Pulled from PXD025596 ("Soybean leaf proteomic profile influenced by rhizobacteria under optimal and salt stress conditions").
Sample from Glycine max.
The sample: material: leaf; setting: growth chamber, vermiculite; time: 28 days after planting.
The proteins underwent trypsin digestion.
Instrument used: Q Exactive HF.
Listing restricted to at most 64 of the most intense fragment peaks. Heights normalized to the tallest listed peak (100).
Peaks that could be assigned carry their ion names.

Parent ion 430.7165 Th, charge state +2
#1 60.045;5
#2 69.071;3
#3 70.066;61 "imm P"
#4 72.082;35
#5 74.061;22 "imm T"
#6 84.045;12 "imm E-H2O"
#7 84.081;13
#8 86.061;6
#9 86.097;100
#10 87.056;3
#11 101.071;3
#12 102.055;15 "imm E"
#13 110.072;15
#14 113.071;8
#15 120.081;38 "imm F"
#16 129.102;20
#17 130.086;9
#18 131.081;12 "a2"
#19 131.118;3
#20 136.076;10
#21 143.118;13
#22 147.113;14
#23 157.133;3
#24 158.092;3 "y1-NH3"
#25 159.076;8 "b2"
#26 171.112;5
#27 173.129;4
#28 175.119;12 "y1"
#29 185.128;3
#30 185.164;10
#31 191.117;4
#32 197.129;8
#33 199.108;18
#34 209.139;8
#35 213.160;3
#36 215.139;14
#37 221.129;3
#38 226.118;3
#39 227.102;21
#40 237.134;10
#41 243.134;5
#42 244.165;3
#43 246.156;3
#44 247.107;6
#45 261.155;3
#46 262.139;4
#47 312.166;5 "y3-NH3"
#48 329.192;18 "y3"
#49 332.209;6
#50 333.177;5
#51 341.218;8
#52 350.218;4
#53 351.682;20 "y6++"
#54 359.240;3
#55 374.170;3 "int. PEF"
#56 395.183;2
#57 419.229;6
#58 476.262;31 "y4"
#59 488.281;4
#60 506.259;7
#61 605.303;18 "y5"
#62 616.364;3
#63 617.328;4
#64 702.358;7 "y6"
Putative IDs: {"GTPEFPGR": "99%"}
PTMs: none | Share of listed intensity explained: 39% | Bond coverage: 5 of 7 | Protein match: glutathione-specific gamma-glutamylcyclotransferase (LOC100305985, C6SXG9) | Protein's organism: Glycine max